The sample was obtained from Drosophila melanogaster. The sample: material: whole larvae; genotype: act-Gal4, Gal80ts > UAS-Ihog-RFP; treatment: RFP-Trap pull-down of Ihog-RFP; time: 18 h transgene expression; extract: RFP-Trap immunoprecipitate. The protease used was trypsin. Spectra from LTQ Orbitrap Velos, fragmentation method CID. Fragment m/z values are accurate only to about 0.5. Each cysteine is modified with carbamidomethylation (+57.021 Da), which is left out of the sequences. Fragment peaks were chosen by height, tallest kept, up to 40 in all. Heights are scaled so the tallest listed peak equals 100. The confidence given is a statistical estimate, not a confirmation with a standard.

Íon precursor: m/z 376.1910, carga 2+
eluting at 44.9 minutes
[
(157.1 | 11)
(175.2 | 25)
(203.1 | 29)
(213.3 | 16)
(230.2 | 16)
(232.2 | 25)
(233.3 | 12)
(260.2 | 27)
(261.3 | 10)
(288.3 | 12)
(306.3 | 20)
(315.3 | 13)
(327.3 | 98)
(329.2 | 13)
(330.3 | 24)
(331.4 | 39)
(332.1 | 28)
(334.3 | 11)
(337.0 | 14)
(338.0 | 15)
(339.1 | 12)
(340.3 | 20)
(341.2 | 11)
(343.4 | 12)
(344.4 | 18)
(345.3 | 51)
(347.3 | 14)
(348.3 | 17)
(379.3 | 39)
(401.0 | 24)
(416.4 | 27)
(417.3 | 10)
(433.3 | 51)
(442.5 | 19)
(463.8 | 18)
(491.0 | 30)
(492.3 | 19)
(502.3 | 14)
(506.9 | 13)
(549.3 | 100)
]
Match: SDGLFGR
Chance of being right: 98%
Modifications: none
Molecular formula: C32H50N10O11
Theoretical neutral mass: 750.3661 Da
Error: +1.9 ppm
Bonds covered: 4 of 6
Precursor neutral mass: 750.367 Da
Residues whose order the peaks leave open: S1-D2, G6-R7
Annotated peaks:
ion	m/z
y5	549.3
y3	379.3
b2	203.1
b3	260.2
y2	232.2
y1 or a2	175.2
y4	492.3
b5-18	502.3
y1-18	157.1